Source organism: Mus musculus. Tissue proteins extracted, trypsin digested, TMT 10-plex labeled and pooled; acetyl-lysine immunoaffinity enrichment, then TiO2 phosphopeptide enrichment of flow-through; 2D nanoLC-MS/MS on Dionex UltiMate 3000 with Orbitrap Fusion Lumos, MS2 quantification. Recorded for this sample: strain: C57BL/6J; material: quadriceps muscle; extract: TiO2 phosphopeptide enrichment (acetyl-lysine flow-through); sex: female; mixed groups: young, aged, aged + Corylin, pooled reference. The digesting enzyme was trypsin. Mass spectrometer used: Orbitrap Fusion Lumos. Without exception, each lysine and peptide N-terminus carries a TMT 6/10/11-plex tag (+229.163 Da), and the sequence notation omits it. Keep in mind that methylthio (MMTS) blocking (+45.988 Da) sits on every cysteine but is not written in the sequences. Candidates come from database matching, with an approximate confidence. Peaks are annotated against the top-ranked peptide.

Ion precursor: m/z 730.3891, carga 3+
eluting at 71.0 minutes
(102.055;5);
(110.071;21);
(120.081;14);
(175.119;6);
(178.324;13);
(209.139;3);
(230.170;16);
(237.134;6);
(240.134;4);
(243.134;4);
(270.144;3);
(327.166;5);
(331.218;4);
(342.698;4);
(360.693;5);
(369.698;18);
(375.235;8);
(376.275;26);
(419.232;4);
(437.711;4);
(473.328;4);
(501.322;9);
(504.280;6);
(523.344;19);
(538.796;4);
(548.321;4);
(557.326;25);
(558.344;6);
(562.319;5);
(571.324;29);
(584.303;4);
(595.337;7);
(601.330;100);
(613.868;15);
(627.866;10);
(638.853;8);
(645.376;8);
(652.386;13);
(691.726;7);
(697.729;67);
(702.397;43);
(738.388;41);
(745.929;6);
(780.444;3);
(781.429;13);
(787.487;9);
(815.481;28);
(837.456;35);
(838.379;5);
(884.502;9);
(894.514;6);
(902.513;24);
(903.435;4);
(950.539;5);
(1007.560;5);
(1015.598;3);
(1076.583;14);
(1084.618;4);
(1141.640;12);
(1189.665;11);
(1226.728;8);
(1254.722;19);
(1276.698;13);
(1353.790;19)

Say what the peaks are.
mz,ion
175.119,y1
375.235,y3
504.280,y4
601.330,y5
738.388,y6
369.698,y6(2+)
837.456,y7
419.232,y7(2+)
950.539,y8
1007.560,y9
331.218,b1
501.322,b3
558.344,b4
645.376,b5
702.397,b6
815.481,b7
902.513,b8
1015.598,b9
584.303,y5-17
360.693,y6-18(2+)
1076.583,y10-98
538.796,y10-98(2+)
1189.665,y11-98
595.337,y11-98(2+)
1276.698,y12-98
638.853,y12-98(2+)
884.502,b8-18
1084.618,b10-98
1141.640,b11-98
1254.722,b12-98
1353.790,b13-98
745.929,b14-98(2+)
473.328,a3
787.487,a7
697.729,parent-98(3+)
209.139,int(VH-28)
237.134,int(VH)
243.134,int(EL)
102.055,imm. E
110.071,imm. H
230.170,intact tag

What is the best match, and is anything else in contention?
1) TGIGSGLSLS[+79.9663]GIVHPELSR [0.99]

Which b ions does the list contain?
b1, b3, b4, b5, b6, b7, b8 and b9.

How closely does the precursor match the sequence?
The theoretical m/z is 730.3891, which gives an error of -0.1 ppm.

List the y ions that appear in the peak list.
y1, y3, y4, y5, y6, y7, y8 and y9.